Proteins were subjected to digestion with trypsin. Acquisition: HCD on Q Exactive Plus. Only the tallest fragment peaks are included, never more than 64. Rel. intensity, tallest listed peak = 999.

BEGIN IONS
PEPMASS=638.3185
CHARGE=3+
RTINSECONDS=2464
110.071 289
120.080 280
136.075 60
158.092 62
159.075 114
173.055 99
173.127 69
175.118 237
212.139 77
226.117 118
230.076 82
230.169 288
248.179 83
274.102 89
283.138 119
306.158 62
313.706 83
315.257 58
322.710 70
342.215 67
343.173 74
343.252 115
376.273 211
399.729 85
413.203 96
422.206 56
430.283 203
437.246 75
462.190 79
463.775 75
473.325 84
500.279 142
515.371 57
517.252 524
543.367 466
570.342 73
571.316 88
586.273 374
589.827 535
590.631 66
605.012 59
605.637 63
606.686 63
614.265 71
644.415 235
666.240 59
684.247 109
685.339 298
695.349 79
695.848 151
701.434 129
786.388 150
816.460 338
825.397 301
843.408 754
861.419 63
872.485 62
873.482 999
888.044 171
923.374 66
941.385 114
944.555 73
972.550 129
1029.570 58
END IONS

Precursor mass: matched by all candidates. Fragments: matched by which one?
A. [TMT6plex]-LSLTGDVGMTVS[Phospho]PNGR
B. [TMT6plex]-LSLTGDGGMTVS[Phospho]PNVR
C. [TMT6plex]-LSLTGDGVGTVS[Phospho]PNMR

[TMT6plex]-LSLTGDGVGTVS[Phospho]PNMR, labeled C. Ion matches (b and y): 9 for A, 8 for B and 14 for C.

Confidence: 0.99
Labelled peaks: 158.092: y1-17, 159.075: int TG, 173.055: int GD, 175.118: y1, 230.076: int GDG, 230.169: intact tag, 274.102: int TGD, 306.158: y2, 315.257: a1, 343.173: y6-98^2+, 343.252: b1, 422.206: y8-98^2+, 430.283: b2, 462.190: y8-18^2+, 515.371: a3, 517.252: y4, 543.367: b3, 586.273: y5-98, 644.415: b4, 666.240: y5-18, 684.247: y5, 685.339: y6-98, 701.434: b5, 786.388: y7-98, 816.460: b6, 843.408: y8-98, 873.482: b7, 923.374: y8-18, 941.385: y8, 944.555: a8, 972.550: b8, 1029.570: b9